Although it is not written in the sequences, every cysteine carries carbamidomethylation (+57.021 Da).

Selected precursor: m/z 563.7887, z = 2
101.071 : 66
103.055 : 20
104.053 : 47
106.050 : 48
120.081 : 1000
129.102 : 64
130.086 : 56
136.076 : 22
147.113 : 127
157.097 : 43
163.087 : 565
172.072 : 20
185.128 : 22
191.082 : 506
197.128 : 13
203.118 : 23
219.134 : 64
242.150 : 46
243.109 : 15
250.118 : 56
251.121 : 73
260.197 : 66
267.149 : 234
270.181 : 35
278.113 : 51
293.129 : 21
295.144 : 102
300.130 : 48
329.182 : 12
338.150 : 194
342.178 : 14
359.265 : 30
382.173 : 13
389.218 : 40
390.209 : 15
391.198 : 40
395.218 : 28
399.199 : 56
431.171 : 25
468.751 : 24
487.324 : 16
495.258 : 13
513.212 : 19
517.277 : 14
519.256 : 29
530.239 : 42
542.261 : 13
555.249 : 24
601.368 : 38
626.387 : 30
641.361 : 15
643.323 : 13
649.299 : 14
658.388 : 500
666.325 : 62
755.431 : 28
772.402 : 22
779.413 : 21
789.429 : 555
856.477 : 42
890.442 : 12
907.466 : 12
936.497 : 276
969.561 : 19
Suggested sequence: [Carbamyl]-FFMGNQVLK
Conf.: 0.99
Alternatives: nothing close
Mods: carbamylation on the N-terminus
Monoisotopic mass: 1125.5641 Da
Matched intensity: 76%
Source protein: X-ray repair cross-complementing protein 5 (XRCC5, P13010)
Residues: 355-363
Precursor neutral mass: 1125.563 Da
Stretches of unproven order: none
Explained peaks:
147.113	y1
260.197	y2
359.265	y3
487.324	y4
601.368	y5
658.388	y6
789.429	y7
395.218	y7++
936.497	y8
468.751	y8++
191.082	b1
338.150	b2
129.102	y1-H2O
130.086	y1-NH3
641.361	y6-NH3
772.402	y7-NH3
163.087	a1
172.072	GN internal
243.109	NQ internal
300.130	GNQ internal
342.178	NQV internal
399.199	GNQV internal
431.171	MGNQ internal
101.071	imm. Q
104.053	imm. M
120.081	imm. F

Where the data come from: Biological source: Homo sapiens. Sample conditions: material: cells; strain: 143B.TK- and its rho0 derivative (mixed); method: SILAC labelling, Q Exactive; silac mix: rho0 cells versus parental 143B.TK- cells. Digestion: trypsin. Acquired with HCD fragmentation.